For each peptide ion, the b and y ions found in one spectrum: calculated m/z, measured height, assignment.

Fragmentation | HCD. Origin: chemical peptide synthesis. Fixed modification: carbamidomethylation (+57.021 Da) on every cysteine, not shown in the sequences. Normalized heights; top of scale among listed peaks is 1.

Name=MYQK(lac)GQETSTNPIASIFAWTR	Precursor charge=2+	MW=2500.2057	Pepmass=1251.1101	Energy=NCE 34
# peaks
m/z = 175.12; y = 0.224; ann = y1,
m/z = 276.17; y = 0.221; ann = y2,
m/z = 295.11; y = 0.113; ann = b2,
m/z = 423.17; y = 0.246; ann = b3,
m/z = 462.25; y = 0.300; ann = y3,
m/z = 533.28; y = 0.336; ann = y4,
m/z = 623.29; y = 0.159; ann = b4,
m/z = 680.35; y = 0.481; ann = y5,
m/z = 793.44; y = 0.161; ann = y6,
m/z = 808.37; y = 0.062; ann = b6,
m/z = 880.47; y = 0.432; ann = y7,
m/z = 937.41; y = 0.048; ann = b7,
m/z = 951.50; y = 0.434; ann = y8,
m/z = 1038.46; y = 0.022; ann = b8,
m/z = 1064.59; y = 0.055; ann = y9,
m/z = 1161.64; y = 1.000; ann = y10,
m/z = 1275.68; y = 0.310; ann = y11,
m/z = 1376.73; y = 0.246; ann = y12,
m/z = 1463.76; y = 0.369; ann = y13,
m/z = 1564.81; y = 0.362; ann = y14,
m/z = 1693.85; y = 0.229; ann = y15,
m/z = 1821.87; y = 0.060; ann = b16,
m/z = 1821.91; y = 0.060; ann = y16,
m/z = 1878.93; y = 0.237; ann = y17

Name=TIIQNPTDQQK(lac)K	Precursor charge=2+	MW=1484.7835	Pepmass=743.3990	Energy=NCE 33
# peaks
m/z = 147.11; y = 0.141; ann = y1,
m/z = 215.14; y = 1.000; ann = b2,
m/z = 328.22; y = 0.178; ann = b3,
m/z = 347.23; y = 0.249; ann = y2,
m/z = 456.28; y = 0.038; ann = b4,
m/z = 458.74; y = 0.082; ann = y7(2+),
m/z = 475.29; y = 0.092; ann = y3,
m/z = 603.35; y = 0.163; ann = y4,
m/z = 718.37; y = 0.107; ann = y5,
m/z = 819.42; y = 0.081; ann = y6,
m/z = 916.47; y = 0.877; ann = y7,
m/z = 1030.52; y = 0.339; ann = y8,
m/z = 1158.57; y = 0.102; ann = y9,
m/z = 1271.66; y = 0.066; ann = y10

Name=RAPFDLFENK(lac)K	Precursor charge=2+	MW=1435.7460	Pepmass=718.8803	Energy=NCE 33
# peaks
m/z = 147.11; y = 0.272; ann = y1,
m/z = 228.15; y = 0.174; ann = b2,
m/z = 347.23; y = 0.560; ann = y2,
m/z = 350.69; y = 0.015; ann = b6(2+),
m/z = 424.23; y = 0.015; ann = b7(2+),
m/z = 461.27; y = 0.278; ann = y3,
m/z = 472.27; y = 0.082; ann = b4,
m/z = 488.75; y = 0.020; ann = b8(2+),
m/z = 587.29; y = 1.000; ann = b5,
m/z = 590.31; y = 0.157; ann = y4,
m/z = 605.31; y = 0.034; ann = y9(2+),
m/z = 645.83; y = 0.218; ann = b10(2+),
m/z = 700.38; y = 0.395; ann = b6,
m/z = 737.38; y = 0.116; ann = y5,
m/z = 847.45; y = 0.387; ann = b7,
m/z = 850.47; y = 0.240; ann = y6,
m/z = 965.49; y = 0.052; ann = y7,
m/z = 976.49; y = 0.594; ann = b8,
m/z = 1090.53; y = 0.729; ann = b9,
m/z = 1112.56; y = 0.029; ann = y8,
m/z = 1209.61; y = 0.103; ann = y9,
m/z = 1280.65; y = 0.047; ann = y10,
m/z = 1290.65; y = 0.274; ann = b10

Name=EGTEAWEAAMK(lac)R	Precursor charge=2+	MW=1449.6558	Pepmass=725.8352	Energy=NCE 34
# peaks
m/z = 175.12; y = 0.434; ann = y1,
m/z = 187.07; y = 0.104; ann = b2,
m/z = 288.12; y = 0.049; ann = b3,
m/z = 375.24; y = 0.062; ann = y2,
m/z = 506.28; y = 0.139; ann = y3,
m/z = 577.31; y = 0.305; ann = y4,
m/z = 648.35; y = 0.596; ann = y5,
m/z = 777.39; y = 0.922; ann = y6,
m/z = 963.47; y = 1.000; ann = y7,
m/z = 1034.51; y = 0.439; ann = y8,
m/z = 1163.55; y = 0.136; ann = y9

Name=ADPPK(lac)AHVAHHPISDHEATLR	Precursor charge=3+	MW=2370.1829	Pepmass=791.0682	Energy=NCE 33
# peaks
m/z = 175.12; y = 0.070; ann = y1,
m/z = 187.07; y = 0.035; ann = b2,
m/z = 460.29; y = 0.057; ann = y4,
m/z = 464.73; y = 0.084; ann = y8(2+),
m/z = 521.27; y = 0.045; ann = y9(2+),
m/z = 569.80; y = 0.390; ann = y10(2+),
m/z = 638.33; y = 0.137; ann = y11(2+),
m/z = 726.39; y = 0.278; ann = y6,
m/z = 860.44; y = 0.054; ann = y15(2+),
m/z = 928.45; y = 0.210; ann = y8,
m/z = 1041.53; y = 0.067; ann = y9,
m/z = 1042.50; y = 0.121; ann = b19(2+),
m/z = 1044.54; y = 0.194; ann = y18(2+),
m/z = 1138.59; y = 1.000; ann = y10,
m/z = 1275.64; y = 0.072; ann = y11

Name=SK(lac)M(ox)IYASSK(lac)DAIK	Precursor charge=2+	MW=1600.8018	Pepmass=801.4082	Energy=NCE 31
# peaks
m/z = 147.11; y = 0.159; ann = y1,
m/z = 260.20; y = 0.056; ann = y2,
m/z = 288.16; y = 1.000; ann = b2,
m/z = 331.23; y = 0.097; ann = y3,
m/z = 367.21; y = 0.001; ann = y6(2+),
m/z = 435.19; y = 0.597; ann = b3,
m/z = 446.26; y = 0.109; ann = y4,
m/z = 548.27; y = 0.152; ann = b4,
m/z = 578.78; y = 0.004; ann = b9(2+),
m/z = 584.32; y = 0.003; ann = y10(2+),
m/z = 646.38; y = 0.066; ann = y5,
m/z = 657.83; y = 0.009; ann = y11(2+),
m/z = 671.81; y = 0.001; ann = b11(2+),
m/z = 711.34; y = 0.031; ann = b5,
m/z = 733.41; y = 0.139; ann = y6,
m/z = 757.89; y = 0.015; ann = y12(2+),
m/z = 782.38; y = 0.029; ann = b6,
m/z = 820.44; y = 0.345; ann = y7,
m/z = 869.41; y = 0.009; ann = b7,
m/z = 891.48; y = 0.457; ann = y8,
m/z = 956.44; y = 0.004; ann = b8,
m/z = 1054.54; y = 0.604; ann = y9,
m/z = 1167.63; y = 0.289; ann = y10,
m/z = 1271.58; y = 0.001; ann = b10,
m/z = 1314.66; y = 0.196; ann = y11,
m/z = 1342.62; y = 0.002; ann = b11

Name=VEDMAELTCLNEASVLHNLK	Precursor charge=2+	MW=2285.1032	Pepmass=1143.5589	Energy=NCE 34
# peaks
m/z = 147.11; y = 0.099; ann = y1,
m/z = 229.12; y = 0.235; ann = b2,
m/z = 260.20; y = 0.063; ann = y2,
m/z = 344.15; y = 1.000; ann = b3,
m/z = 374.24; y = 0.316; ann = y3,
m/z = 475.19; y = 0.076; ann = b4,
m/z = 511.30; y = 0.555; ann = y4,
m/z = 546.22; y = 0.167; ann = b5,
m/z = 624.38; y = 0.448; ann = y5,
m/z = 675.27; y = 0.186; ann = b6,
m/z = 723.45; y = 0.089; ann = y6,
m/z = 788.35; y = 0.028; ann = b7,
m/z = 810.48; y = 0.163; ann = y7,
m/z = 881.52; y = 0.182; ann = y8,
m/z = 889.40; y = 0.035; ann = b8,
m/z = 1010.56; y = 0.114; ann = y9,
m/z = 1124.61; y = 0.231; ann = y10,
m/z = 1237.69; y = 0.116; ann = y11,
m/z = 1397.72; y = 0.191; ann = y12,
m/z = 1498.77; y = 0.227; ann = y13,
m/z = 1611.85; y = 0.095; ann = y14,
m/z = 1740.89; y = 0.035; ann = y15

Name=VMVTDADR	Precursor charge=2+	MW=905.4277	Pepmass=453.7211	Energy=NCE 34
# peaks
m/z = 175.12; y = 0.658; ann = y1,
m/z = 231.12; y = 0.336; ann = b2,
m/z = 290.15; y = 0.025; ann = y2,
m/z = 330.18; y = 0.012; ann = b3,
m/z = 338.67; y = 0.012; ann = y6(2+),
m/z = 361.18; y = 0.423; ann = y3,
m/z = 431.23; y = 0.027; ann = b4,
m/z = 476.21; y = 0.171; ann = y4,
m/z = 546.26; y = 0.013; ann = b5,
m/z = 577.26; y = 0.585; ann = y5,
m/z = 676.33; y = 1.000; ann = y6,
m/z = 807.37; y = 0.299; ann = y7

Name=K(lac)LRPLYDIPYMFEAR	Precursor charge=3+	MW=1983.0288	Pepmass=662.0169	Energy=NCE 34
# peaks
m/z = 175.12; y = 0.104; ann = y1,
m/z = 246.16; y = 0.117; ann = y2,
m/z = 314.21; y = 0.020; ann = b2,
m/z = 340.73; y = 0.013; ann = b5(2+),
m/z = 375.20; y = 0.038; ann = y3,
m/z = 422.26; y = 0.014; ann = b6(2+),
m/z = 457.22; y = 0.095; ann = y7(2+),
m/z = 470.31; y = 0.084; ann = b3,
m/z = 479.77; y = 0.084; ann = b7(2+),
m/z = 522.27; y = 0.130; ann = y4,
m/z = 653.31; y = 0.259; ann = y5,
m/z = 680.45; y = 0.101; ann = b5,
m/z = 816.37; y = 0.244; ann = y6,
m/z = 843.51; y = 0.034; ann = b6,
m/z = 913.42; y = 0.627; ann = y7,
m/z = 958.54; y = 1.000; ann = b7,
m/z = 1026.51; y = 0.009; ann = y8,
m/z = 1071.62; y = 0.151; ann = b8

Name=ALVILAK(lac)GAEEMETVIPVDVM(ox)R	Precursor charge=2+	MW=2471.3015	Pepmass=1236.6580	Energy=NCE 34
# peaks
m/z = 175.12; y = 0.307; ann = y1,
m/z = 185.13; y = 0.196; ann = b2,
m/z = 284.20; y = 0.485; ann = b3,
m/z = 397.28; y = 0.309; ann = b4,
m/z = 421.22; y = 0.128; ann = y3,
m/z = 510.36; y = 0.141; ann = b5,
m/z = 536.25; y = 0.069; ann = y4,
m/z = 581.40; y = 0.145; ann = b6,
m/z = 732.37; y = 1.000; ann = y6,
m/z = 781.52; y = 0.061; ann = b7,
m/z = 838.54; y = 0.104; ann = b8,
m/z = 845.45; y = 0.262; ann = y7,
m/z = 909.58; y = 0.124; ann = b9,
m/z = 1045.57; y = 0.098; ann = y9,
m/z = 1305.65; y = 0.068; ann = y11,
m/z = 1434.70; y = 0.080; ann = y12,
m/z = 1691.80; y = 0.116; ann = y15

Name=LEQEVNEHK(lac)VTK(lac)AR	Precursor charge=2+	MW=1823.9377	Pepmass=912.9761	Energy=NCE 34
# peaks
m/z = 175.12; y = 0.856; ann = y1,
m/z = 243.13; y = 0.282; ann = b2,
m/z = 246.16; y = 0.195; ann = y2,
m/z = 371.19; y = 0.310; ann = b3,
m/z = 446.27; y = 0.166; ann = y3,
m/z = 500.24; y = 0.301; ann = b4,
m/z = 547.32; y = 0.464; ann = y4,
m/z = 646.39; y = 0.597; ann = y5,
m/z = 663.36; y = 0.148; ann = y10(2+),
m/z = 727.88; y = 0.087; ann = y11(2+),
m/z = 791.91; y = 0.204; ann = y12(2+),
m/z = 846.50; y = 0.628; ann = y6,
m/z = 856.43; y = 0.169; ann = y13(2+),
m/z = 979.45; y = 0.106; ann = b8,
m/z = 983.56; y = 0.796; ann = y7,
m/z = 1112.61; y = 0.326; ann = y8,
m/z = 1179.56; y = 0.092; ann = b9,
m/z = 1226.65; y = 1.000; ann = y9,
m/z = 1325.72; y = 0.402; ann = y10,
m/z = 1454.76; y = 0.297; ann = y11

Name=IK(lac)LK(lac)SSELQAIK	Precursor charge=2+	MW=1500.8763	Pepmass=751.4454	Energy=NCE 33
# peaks
m/z = 147.11; y = 0.144; ann = y1,
m/z = 260.20; y = 0.090; ann = y2,
m/z = 314.21; y = 1.000; ann = b2,
m/z = 331.23; y = 0.166; ann = y3,
m/z = 401.24; y = 0.052; ann = b6(2+),
m/z = 427.29; y = 0.230; ann = b3,
m/z = 459.29; y = 0.119; ann = y4,
m/z = 465.76; y = 0.009; ann = b7(2+),
m/z = 538.30; y = 0.023; ann = y9(2+),
m/z = 572.38; y = 0.124; ann = y5,
m/z = 594.85; y = 0.020; ann = y10(2+),
m/z = 627.41; y = 0.045; ann = b4,
m/z = 694.90; y = 0.077; ann = y11(2+),
m/z = 701.42; y = 0.054; ann = y6,
m/z = 714.44; y = 0.018; ann = b5,
m/z = 788.45; y = 0.180; ann = y7,
m/z = 801.47; y = 0.078; ann = b6,
m/z = 875.48; y = 0.657; ann = y8,
m/z = 930.51; y = 0.072; ann = b7,
m/z = 1043.60; y = 0.034; ann = b8,
m/z = 1075.60; y = 0.607; ann = y9,
m/z = 1171.66; y = 0.050; ann = b9,
m/z = 1188.68; y = 0.884; ann = y10,
m/z = 1242.69; y = 0.020; ann = b10,
m/z = 1388.80; y = 0.043; ann = y11

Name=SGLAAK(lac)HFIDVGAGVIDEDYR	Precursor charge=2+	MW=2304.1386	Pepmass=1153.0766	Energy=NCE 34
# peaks
m/z = 175.12; y = 0.137; ann = y1,
m/z = 258.14; y = 0.146; ann = b3,
m/z = 329.18; y = 0.128; ann = b4,
m/z = 338.18; y = 1.000; ann = y2,
m/z = 400.22; y = 0.135; ann = b5,
m/z = 453.21; y = 0.057; ann = y3,
m/z = 582.25; y = 0.232; ann = y4,
m/z = 600.34; y = 0.068; ann = b6,
m/z = 697.28; y = 0.046; ann = y5,
m/z = 737.39; y = 0.194; ann = b7,
m/z = 810.36; y = 0.040; ann = y6,
m/z = 853.41; y = 0.028; ann = y15(2+),
m/z = 884.46; y = 0.182; ann = b8,
m/z = 909.43; y = 0.025; ann = y7,
m/z = 953.47; y = 0.022; ann = y16(2+),
m/z = 966.45; y = 0.086; ann = y8,
m/z = 997.55; y = 0.061; ann = b9,
m/z = 1037.49; y = 0.044; ann = y9,
m/z = 1094.51; y = 0.260; ann = y10,
m/z = 1112.57; y = 0.109; ann = b10,
m/z = 1193.58; y = 0.345; ann = y11,
m/z = 1211.64; y = 0.040; ann = b11,
m/z = 1268.66; y = 0.015; ann = b12,
m/z = 1308.61; y = 0.241; ann = y12,
m/z = 1396.72; y = 0.015; ann = b14,
m/z = 1421.69; y = 0.235; ann = y13,
m/z = 1568.76; y = 0.267; ann = y14,
m/z = 1705.82; y = 0.167; ann = y15

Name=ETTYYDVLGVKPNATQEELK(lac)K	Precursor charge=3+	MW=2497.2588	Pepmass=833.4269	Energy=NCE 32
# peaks
m/z = 147.11; y = 0.649; ann = y1,
m/z = 231.10; y = 0.361; ann = b2,
m/z = 295.18; y = 0.019; ann = y4(2+),
m/z = 332.15; y = 0.384; ann = b3,
m/z = 347.23; y = 0.819; ann = y2,
m/z = 460.31; y = 0.164; ann = y3,
m/z = 495.21; y = 0.102; ann = b4,
m/z = 589.36; y = 0.098; ann = y4,
m/z = 615.32; y = 0.337; ann = y10(2+),
m/z = 658.27; y = 0.049; ann = b5,
m/z = 679.37; y = 0.702; ann = y11(2+),
m/z = 683.85; y = 0.019; ann = b12(2+),
m/z = 718.40; y = 0.143; ann = y5,
m/z = 728.90; y = 0.053; ann = y12(2+),
m/z = 757.41; y = 0.675; ann = y13(2+),
m/z = 773.30; y = 0.023; ann = b6,
m/z = 813.96; y = 0.418; ann = y14(2+),
m/z = 846.46; y = 0.104; ann = y6,
m/z = 863.49; y = 0.474; ann = y15(2+),
m/z = 872.37; y = 0.041; ann = b7,
m/z = 921.00; y = 0.653; ann = y16(2+),
m/z = 947.50; y = 0.160; ann = y7,
m/z = 1002.54; y = 0.894; ann = y17(2+),
m/z = 1018.54; y = 0.037; ann = y8,
m/z = 1042.47; y = 0.213; ann = b9,
m/z = 1084.07; y = 0.094; ann = y18(2+),
m/z = 1132.58; y = 0.158; ann = y9,
m/z = 1134.59; y = 0.276; ann = y19(2+),
m/z = 1176.58; y = 0.040; ann = b20(2+),
m/z = 1185.12; y = 0.021; ann = y20(2+),
m/z = 1229.64; y = 1.000; ann = y10,
m/z = 1269.64; y = 0.011; ann = b11,
m/z = 1357.73; y = 0.183; ann = y11,
m/z = 1480.73; y = 0.029; ann = b13,
m/z = 1513.82; y = 0.068; ann = y13